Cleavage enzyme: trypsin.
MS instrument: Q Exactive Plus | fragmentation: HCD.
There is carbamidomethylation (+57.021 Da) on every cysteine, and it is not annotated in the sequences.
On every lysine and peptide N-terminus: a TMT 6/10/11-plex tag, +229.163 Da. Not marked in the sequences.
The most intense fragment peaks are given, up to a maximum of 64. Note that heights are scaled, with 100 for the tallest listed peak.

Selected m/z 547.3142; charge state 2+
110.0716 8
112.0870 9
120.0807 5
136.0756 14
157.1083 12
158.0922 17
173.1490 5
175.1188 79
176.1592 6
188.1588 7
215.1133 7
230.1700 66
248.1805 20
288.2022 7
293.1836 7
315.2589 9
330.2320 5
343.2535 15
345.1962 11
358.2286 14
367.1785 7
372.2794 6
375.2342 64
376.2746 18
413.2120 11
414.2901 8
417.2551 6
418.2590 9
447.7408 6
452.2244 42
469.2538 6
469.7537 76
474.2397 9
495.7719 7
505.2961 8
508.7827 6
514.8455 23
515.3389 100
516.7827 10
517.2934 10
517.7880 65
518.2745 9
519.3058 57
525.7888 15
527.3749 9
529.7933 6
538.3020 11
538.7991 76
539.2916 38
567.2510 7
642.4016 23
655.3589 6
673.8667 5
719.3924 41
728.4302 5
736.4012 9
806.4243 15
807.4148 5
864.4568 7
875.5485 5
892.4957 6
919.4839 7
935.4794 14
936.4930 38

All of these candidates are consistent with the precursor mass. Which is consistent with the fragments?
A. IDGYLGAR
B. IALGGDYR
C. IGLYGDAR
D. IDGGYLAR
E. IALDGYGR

Answer E: IALDGYGR. Match counts for b and y ions: 2 for A, 5 for B, 2 for C, 2 for D and 7 for E.

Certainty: 98%
Peaks accounted for:
| m/z | ion |
|---|---|
| 175.1188 | y1 |
| 452.2244 | y4 |
| 567.2510 | y5 |
| 343.2535 | b1 |
| 414.2901 | b2 |
| 527.3749 | b3 |
| 642.4016 | b4 |
| 157.1083 | y1-H2O |
| 158.0922 | y1-NH3 |
| 215.1133 | y2-NH3 |
| 315.2589 | a1 |
| 538.3020 | precursor-H2O++ |
| 538.7991 | precursor-NH3++ |
| 112.0870 | imm. R-NH3 |
| 136.0756 | imm. Y |
| 230.1700 | whole tag |